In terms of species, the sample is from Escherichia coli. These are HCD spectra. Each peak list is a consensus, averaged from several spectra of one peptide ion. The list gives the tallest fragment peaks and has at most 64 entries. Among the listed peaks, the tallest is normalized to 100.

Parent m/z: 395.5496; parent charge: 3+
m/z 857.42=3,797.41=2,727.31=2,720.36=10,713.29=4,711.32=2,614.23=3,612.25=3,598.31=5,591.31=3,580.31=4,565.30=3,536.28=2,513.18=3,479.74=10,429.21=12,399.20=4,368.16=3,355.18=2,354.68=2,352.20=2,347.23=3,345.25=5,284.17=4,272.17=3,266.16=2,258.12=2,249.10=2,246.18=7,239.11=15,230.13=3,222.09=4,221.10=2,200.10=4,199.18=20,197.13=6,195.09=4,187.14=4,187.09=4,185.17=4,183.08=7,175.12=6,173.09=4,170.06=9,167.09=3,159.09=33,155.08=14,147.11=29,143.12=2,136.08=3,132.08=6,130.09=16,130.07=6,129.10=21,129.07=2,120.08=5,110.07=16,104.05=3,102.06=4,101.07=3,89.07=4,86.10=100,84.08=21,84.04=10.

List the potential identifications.
* LITHEMDVVK, high, 99%

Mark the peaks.
E-H2O immonium = 84.04 | K-NH3 immonium = 84.08 | L/I immonium = 86.10 | E immonium = 102.06 | M immonium = 104.05 | H immonium = 110.07 | y1-H2O = 129.10 | y1-NH3 = 130.09 | y1 = 147.11 | a2 = 199.18 | int. TH-H2O = 221.10 | int. TH = 239.11 | y2 = 246.18 | y3 = 345.25 | int. ITH = 352.20 | int. THE = 368.16 | y7 2+ = 429.21 | y8 2+ = 479.74 | int. HEMD = 513.18 | y9 2+ = 536.28 | y5 = 591.31 | y6 = 720.36 | y7 = 857.42

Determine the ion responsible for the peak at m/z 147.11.
Peak at m/z 147.11, assigned y1: the last residue (K), charge 1+.

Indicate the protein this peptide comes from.
Methionine import ATP-binding protein MetN (metN, P30750), residues 196 to 205.

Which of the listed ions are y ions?
y1, y2, y3, y5, y6, y7, y8 and y9.